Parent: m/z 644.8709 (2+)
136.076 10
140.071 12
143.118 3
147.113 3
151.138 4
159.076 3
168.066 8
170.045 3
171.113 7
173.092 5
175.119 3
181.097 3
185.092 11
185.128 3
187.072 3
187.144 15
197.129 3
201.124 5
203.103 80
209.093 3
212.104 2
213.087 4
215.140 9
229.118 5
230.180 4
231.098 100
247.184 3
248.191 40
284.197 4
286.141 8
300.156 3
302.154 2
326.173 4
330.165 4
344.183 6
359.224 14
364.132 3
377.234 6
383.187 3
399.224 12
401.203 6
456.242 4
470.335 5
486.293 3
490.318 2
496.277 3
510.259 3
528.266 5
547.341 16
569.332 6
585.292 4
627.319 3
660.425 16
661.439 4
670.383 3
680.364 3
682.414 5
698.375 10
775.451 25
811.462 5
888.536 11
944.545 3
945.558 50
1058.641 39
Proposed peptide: TELGLDLGLEPK(+4.03) [firm]
PTMs: a SILAC label on K12
Calculated mass: 1287.7224 Da
Backbone bonds with an ion: 10 of 11
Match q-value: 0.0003
Protein match: Protein LYRIC (MTDH, Q86UE4)
Species: Homo sapiens
Neutral mass: 1287.727 Da
Marked peaks:
y1: 151.138
y2: 248.191
y3: 377.234
y4: 490.318
y5: 547.341
y6: 660.425
y7: 775.451
y8: 888.536
y9: 945.558
y10: 1058.641
b2: 231.098
b3: 344.183
b4: 401.203
y2-H2O: 230.180
y3-H2O: 359.224
b2-H2O: 213.087
b3-H2O: 326.173
b5-H2O: 496.277
a2: 203.103
LG-CO internal: 143.118
LG internal: 171.113
LD-CO internal: 201.124
LD internal: 229.118
LGL internal: 284.197
GLD internal: 286.141
ELG internal: 300.156
LGLD internal: 399.224

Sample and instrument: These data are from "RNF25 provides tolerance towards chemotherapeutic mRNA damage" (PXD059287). Taxon: Homo sapiens. Sample details: strain: HAP1; material: cells; dose: 5 µM; time: 4 hours; extract: diGly (ubiquitin remnant) peptide enrichment. The digesting enzyme was trypsin. Instrument = Q Exactive Plus; fragmentation = HCD.